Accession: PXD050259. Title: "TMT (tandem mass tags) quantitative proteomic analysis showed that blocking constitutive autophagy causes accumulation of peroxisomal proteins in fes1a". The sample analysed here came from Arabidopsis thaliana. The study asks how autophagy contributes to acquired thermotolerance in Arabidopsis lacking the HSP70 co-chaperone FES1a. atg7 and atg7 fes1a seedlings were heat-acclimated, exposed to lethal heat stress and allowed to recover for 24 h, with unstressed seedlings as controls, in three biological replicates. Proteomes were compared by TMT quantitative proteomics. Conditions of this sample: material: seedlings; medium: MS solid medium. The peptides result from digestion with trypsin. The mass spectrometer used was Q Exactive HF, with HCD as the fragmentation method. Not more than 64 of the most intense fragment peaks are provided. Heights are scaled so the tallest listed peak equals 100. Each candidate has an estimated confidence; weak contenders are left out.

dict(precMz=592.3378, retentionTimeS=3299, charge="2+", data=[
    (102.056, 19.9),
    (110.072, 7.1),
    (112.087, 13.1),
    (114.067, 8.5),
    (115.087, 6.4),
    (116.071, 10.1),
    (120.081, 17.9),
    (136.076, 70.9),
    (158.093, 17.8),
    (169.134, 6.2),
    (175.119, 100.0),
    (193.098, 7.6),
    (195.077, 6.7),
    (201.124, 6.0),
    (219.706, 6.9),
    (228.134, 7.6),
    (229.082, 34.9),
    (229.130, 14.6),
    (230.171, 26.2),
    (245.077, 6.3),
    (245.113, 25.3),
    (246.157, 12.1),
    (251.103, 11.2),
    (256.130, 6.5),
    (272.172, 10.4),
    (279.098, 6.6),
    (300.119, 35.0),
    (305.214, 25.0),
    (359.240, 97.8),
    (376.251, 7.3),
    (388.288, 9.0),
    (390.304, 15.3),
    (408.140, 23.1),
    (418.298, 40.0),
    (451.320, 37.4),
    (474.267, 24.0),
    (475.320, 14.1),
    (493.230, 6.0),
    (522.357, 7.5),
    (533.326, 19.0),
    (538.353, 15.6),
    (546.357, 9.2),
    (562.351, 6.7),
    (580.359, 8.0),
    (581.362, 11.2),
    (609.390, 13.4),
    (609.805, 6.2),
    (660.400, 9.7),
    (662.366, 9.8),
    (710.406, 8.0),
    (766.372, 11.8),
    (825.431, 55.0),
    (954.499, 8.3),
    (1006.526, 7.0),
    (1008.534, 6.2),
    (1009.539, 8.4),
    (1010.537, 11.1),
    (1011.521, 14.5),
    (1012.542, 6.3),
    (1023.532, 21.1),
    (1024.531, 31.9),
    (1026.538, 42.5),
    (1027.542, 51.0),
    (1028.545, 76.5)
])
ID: [TMTpro]-IYEDIAR
Estimated confidence: 99%
Could also be: none close
Formula: C47[13C]7H87N11[15N]2O16 | Theoretical neutral mass: 1182.6569 Da | Intensity explained: 44% | Backbone bonds with an ion: 6 of 6 | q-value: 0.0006 | Observed mass: 1182.661 Da | Order taken from the database: none
Peak assignments: y1 175.119, y3 359.240, imm(Y) 136.076, b4 825.431, b1 418.298, tag ion 305.214, y4 474.267, int(YED) 408.140, imm(E) 102.056, y1-NH3 158.093, a1 390.304, y2-NH3 229.130, imm(R-NH3) 112.087, y2 246.157, y6 766.372, b2 581.362, b3 710.406